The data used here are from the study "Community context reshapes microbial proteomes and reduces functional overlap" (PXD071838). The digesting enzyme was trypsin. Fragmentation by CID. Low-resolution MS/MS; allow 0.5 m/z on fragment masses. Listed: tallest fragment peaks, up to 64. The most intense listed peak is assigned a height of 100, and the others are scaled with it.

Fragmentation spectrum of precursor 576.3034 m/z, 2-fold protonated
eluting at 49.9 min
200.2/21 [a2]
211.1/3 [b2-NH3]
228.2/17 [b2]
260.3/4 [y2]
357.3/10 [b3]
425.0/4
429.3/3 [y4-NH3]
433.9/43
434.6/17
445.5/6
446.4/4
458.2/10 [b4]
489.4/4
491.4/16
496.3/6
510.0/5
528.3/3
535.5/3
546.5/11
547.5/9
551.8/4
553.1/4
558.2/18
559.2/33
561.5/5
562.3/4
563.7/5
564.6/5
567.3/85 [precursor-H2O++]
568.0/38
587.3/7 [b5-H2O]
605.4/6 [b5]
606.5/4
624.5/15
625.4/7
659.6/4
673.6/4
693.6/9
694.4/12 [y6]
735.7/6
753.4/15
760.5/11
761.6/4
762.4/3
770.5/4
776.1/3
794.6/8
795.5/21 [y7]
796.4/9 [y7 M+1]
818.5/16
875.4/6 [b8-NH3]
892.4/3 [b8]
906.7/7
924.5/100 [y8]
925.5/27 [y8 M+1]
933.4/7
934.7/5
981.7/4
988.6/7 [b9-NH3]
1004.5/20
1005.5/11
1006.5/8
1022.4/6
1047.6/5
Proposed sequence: NIETFTGQ[+0.9840]LK (fairly high)
Modifications: deamidation on Q8 | Elemental formula: C51H82N12O18 | Precursor error: +4.5 ppm | Cleavages seen: 5 of 9 | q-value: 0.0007 | Protein: Leucine--tRNA ligase (leuS, A0A1M6BID4) | Species: Butyrivibrio fibrisolvens | Stretches of unproven order: N1-I2, T6-Q8, L9-K10